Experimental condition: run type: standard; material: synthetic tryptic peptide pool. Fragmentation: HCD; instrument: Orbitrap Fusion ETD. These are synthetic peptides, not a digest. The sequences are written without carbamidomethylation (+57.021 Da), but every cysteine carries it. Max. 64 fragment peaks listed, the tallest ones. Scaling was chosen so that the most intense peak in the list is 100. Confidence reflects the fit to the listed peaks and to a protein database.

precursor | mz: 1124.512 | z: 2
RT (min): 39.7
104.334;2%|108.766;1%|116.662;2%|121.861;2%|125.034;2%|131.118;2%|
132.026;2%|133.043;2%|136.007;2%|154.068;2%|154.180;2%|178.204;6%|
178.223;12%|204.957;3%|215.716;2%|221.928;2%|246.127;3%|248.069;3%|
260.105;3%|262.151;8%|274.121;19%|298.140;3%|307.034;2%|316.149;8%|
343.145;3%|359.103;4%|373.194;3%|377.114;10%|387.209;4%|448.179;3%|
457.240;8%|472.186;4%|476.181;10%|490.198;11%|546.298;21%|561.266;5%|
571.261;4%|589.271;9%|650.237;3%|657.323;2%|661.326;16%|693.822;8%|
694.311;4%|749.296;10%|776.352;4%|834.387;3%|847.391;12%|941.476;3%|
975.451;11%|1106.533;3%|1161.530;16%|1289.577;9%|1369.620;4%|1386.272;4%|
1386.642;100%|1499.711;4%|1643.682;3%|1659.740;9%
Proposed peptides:
1) LCSEVCLPGAWQADDNAVSR - 99%
Cleavages seen: 13 of 19
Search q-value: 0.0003
Observed mass: 2247.009 Da
Order not fixed by the main ion series: L1-C2, S3-E4, G9-A10, N16-V18, S19-R20
Peaks accounted for: 133.043 (C(cam) immonium) | 246.127 (a2) | 248.069 (internal-CS) | 260.105 (internal-VC) | 262.151 (y2) | 274.121 (b2) | 298.140 (internal-SEV-H2O) | 316.149 (internal-SEV) | 343.145 (b3-H2O) | 359.103 (internal-CSE-H2O) | 373.194 (internal-VCL) | 377.114 (internal-CSE) | 472.186 (b4-H2O) | 476.181 (internal-CSEV) | 490.198 (b4) | 546.298 (y5) | 561.266 (a5) | 571.261 (b5-H2O) | 589.271 (b5) | 661.326 (y6) | 693.822 (y13 2+) | 749.296 (b6) | 776.352 (y7) | 847.391 (y8) | 975.451 (y9) | 1161.530 (y10) | 1289.577 (y12) | 1369.620 (y13-NH3) | 1386.642 (y13) | 1499.711 (y14) | 1659.740 (y15)